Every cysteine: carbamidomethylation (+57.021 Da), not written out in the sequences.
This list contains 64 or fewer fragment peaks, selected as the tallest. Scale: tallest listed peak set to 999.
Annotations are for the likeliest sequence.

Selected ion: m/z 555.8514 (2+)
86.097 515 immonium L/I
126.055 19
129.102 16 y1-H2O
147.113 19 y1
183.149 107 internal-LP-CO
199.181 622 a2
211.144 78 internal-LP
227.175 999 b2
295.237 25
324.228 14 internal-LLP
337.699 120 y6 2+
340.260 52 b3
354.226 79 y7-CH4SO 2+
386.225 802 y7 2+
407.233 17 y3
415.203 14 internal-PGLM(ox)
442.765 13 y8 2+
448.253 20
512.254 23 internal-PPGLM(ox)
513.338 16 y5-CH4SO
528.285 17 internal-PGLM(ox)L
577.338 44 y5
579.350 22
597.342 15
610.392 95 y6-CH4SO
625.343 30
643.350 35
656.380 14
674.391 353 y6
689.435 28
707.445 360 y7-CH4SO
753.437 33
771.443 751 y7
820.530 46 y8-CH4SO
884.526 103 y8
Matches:
1. LLLPPGLM(ox)LK (probable, 85%)
2. LLLNRPEKK (unlikely, 10%)
Modifications: oxidation on M8 | Theoretical neutral mass: 1109.6882 Da | Error: +0.0 ppm | Intensity explained: 96%

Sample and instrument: Sample organism: Methylocystis hydrogenophila. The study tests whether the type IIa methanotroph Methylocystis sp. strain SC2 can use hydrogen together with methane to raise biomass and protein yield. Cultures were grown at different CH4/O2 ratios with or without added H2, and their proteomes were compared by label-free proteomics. The sample: strain: SC2; material: cells. The proteins were cleaved with trypsin. The spectra were recorded on Q Exactive.